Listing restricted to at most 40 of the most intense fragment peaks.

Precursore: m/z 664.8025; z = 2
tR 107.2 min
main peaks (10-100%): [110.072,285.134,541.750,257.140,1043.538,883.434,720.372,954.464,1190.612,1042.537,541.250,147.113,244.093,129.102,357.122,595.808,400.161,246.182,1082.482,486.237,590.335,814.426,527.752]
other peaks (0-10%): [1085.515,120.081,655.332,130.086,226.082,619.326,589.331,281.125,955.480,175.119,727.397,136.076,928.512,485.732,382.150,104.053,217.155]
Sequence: ENMAYTVECLR
How sure: 0.99
Mods: none
Chemical formula: C55H89N15O19S2
Error: +0.3 ppm
Matched intensity: 23%
Bond coverage: 6 of 10
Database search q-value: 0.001
Organism: Homo sapiens
Measured neutral mass: 1327.590 Da
Peak annotations: M immonium at 104.053 | Y immonium at 136.076 | y1 at 175.119 | b2-H2O at 226.082 | b2 at 244.093 | b3-H2O at 357.122 | y5 at 619.326 | y6 at 720.372 | y7 at 883.434 | y8 at 954.464 | y9 at 1085.515

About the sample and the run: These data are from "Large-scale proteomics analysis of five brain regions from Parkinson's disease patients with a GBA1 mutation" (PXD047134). The sample was sourced from Homo sapiens. Sample conditions: material: brain tissue; clinical group: idiopathic Parkinson's disease. Protease used: trypsin. Fragmentation by HCD; spectra measured on Q Exactive HF.